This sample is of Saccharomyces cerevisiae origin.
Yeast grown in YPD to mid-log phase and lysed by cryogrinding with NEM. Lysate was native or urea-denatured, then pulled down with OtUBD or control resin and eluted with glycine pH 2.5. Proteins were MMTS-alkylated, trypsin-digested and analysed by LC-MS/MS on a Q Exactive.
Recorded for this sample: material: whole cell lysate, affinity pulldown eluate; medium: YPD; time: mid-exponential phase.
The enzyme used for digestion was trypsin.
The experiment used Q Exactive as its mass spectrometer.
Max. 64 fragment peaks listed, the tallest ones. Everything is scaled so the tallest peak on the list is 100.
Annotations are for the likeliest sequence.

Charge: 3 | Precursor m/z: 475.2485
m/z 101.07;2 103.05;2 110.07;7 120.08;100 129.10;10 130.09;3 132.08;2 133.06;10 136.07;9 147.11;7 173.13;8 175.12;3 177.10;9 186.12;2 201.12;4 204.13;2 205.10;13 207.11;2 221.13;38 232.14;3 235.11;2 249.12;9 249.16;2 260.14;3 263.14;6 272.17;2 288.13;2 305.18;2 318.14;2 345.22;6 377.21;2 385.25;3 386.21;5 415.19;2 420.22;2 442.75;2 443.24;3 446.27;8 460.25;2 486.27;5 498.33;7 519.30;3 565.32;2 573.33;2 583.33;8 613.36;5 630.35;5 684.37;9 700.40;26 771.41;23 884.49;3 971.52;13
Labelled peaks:
y1: 175.12
y2: 232.14
y3: 345.22
y4: 446.27
y5: 583.33
y6: 684.37
y7: 771.41
y7^2: 386.21
y8: 884.49
y8^2: 442.75
y9: 971.52
y9^2: 486.27
b2: 205.10
y5-18: 565.32
b3-18: 288.13
a2: 177.10
int. SI-28: 173.13
int. SI: 201.12
int. FS-28: 207.11
int. TF-28: 221.13
int. FS: 235.11
int. TF: 249.12
Imm-H: 110.07
Imm-F: 120.08
Plausible peptides:
- FGTFSISTHTIGR (prob. 0.99)
Formula: C64H98N18O19; Calculated mass: 1422.7256 Da; From protein: Multisubstrate pseudouridine synthase 7 (PUS7, Q08647); Neutral mass: 1422.724 Da